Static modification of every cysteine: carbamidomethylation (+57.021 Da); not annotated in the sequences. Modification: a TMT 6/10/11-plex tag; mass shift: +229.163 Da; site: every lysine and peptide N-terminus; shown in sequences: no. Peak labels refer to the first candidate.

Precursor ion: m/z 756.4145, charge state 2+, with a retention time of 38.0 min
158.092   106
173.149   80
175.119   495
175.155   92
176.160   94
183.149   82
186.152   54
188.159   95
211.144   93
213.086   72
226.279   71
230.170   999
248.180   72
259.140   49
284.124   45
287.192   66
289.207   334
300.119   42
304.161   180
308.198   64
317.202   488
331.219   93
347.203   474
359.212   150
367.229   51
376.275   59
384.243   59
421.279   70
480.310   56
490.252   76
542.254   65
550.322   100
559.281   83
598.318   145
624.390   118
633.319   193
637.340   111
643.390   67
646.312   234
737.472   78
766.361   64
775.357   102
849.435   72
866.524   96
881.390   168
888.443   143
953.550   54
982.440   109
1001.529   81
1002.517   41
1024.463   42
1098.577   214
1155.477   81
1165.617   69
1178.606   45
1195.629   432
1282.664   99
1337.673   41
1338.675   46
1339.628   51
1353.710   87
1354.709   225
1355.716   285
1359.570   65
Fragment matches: 175.119 y1 +R; 347.203 y3 +AT; 559.281 y5 +PD; 646.312 y6 +S; 775.357 y7 +E; 888.443 y8 +L; 1001.529 y9 +L; 1098.577 y10 +P; 1195.629 y11 +P; 598.318 y11²⁺; 317.202 b1 +S; 624.390 b4 +PPL; 737.472 b5 +L; 866.524 b6 +E; 953.550 b7 +S; 158.092 y1-NH3; 259.140 y2-NH3; 542.254 y5-NH3; 1178.606 y11-NH3; 289.207 a1; 183.149 internal PL-CO; 211.144 internal PL; 213.086 internal PD; 284.124 internal PDA; 300.119 internal SPD; 308.198 internal PPL; 421.279 internal PPLL; 550.322 internal PPLLE; 230.170 intact tag
Potential peptides: {"SPPLLESPDATR": "99%"}
Monoisotopic mass: 1510.8194 Da | Mass error: -3.3 ppm | Matched intensity: 62% | Protein match: Sorting nexin-17 (SNX17, Q15036) | Protein positions: 415-426 | Order taken from the database: P8-D9, A10-T11

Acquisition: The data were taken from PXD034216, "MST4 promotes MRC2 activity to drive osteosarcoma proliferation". The origin of the sample is Homo sapiens. The sample: strain: SaOS-2; material: osteosarcoma cells; tmt mix: MST4 overexpression and empty vector control, three replicates each. Cleaved with trypsin. Peptides were fragmented with HCD and the spectra were recorded on Orbitrap Fusion.